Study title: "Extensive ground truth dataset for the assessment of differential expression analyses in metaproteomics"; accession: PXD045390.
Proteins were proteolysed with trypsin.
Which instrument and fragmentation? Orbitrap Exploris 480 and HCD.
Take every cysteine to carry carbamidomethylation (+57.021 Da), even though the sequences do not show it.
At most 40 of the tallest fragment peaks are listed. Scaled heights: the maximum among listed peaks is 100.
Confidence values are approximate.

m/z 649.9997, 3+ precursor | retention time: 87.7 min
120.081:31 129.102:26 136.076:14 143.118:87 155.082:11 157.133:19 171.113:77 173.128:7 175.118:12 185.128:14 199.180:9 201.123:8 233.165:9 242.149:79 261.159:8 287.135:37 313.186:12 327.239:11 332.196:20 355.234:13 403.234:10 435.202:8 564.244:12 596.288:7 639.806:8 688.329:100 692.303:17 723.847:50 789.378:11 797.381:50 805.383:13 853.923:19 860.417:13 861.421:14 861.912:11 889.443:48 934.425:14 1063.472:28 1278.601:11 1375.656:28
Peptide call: AVALFAPSKEELQEMER (99%)
PTMs: none; Chemical formula: C85H138N22O28S; Calculated monoisotopic mass: 1946.9772 Da; Precursor error: +0.1 ppm; Share of listed intensity explained: 87%; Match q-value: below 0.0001; Observed mass: 1946.977 Da
Peak assignments: 120.081 F immonium, 143.118 a2, 157.133 int AL-CO, 171.113 b2, 175.118 y1, 185.128 int AL, 233.165 int LF-CO, 242.149 b3, 261.159 int LF, 287.135 y2-NH3, 313.186 int PSK, 327.239 a4, 332.196 int ALF, 355.234 b4, 403.234 int ALFA, 435.202 y3, 564.244 y4, 596.288 y9^2, 639.806 y10^2, 688.329 y11^2, 692.303 y5, 723.847 y12^2, 797.381 y13^2, 805.383 y6, 853.923 y14^2, 889.443 y15^2, 934.425 y7, 1063.472 y8, 1278.601 y10, 1375.656 y11